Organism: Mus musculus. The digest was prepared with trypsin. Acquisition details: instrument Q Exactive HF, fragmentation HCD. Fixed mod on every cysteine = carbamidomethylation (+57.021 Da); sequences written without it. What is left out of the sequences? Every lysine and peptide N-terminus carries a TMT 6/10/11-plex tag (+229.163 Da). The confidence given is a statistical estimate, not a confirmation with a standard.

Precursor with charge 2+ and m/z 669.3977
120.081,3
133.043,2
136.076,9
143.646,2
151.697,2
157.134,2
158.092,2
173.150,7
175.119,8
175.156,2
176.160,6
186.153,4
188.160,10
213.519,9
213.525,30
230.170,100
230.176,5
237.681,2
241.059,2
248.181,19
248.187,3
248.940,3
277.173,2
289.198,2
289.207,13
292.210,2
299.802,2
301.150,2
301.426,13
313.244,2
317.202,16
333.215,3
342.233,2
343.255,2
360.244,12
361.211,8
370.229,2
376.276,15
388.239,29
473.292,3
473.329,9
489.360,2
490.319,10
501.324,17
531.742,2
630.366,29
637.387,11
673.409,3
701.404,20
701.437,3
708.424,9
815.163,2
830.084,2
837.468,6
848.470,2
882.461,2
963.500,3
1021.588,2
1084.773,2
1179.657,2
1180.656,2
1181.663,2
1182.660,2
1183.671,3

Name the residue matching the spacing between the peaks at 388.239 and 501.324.
Between the peaks lies a gap of 113.085, matching leucine or isoleucine (L/I), for which the residue mass is 113.084.

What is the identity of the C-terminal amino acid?
Residue: lysine (K).

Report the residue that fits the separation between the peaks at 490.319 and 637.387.
The spacing comes out at 147.068. That corresponds to phenylalanine (F), residue mass 147.068.

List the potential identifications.
  SAIEAFNK (99%)

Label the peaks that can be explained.
230.170,intact tag
388.239,b2
630.366,b4
701.404,b5
501.324,b3
317.202,b1
376.276,y1
289.207,a1
360.244,a2
637.387,y3
490.319,y2
708.424,y4
473.329,a3
837.468,y5
120.081,imm(F)
673.409,a5
473.292,y2-NH3
1021.588,y7
370.229,b2-H2O
848.470,b6

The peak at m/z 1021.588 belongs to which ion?
The m/z 1021.588 peak is y7, meaning the last 7 residues (AIEAFNK), charge 1+.

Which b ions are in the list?
b1, b2, b3, b4, b5 and b6.

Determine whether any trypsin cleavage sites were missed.
No site was missed.

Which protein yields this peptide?
Signal recognition particle subunit SRP68 (Srp68, Q8BMA6), residues 205 to 212.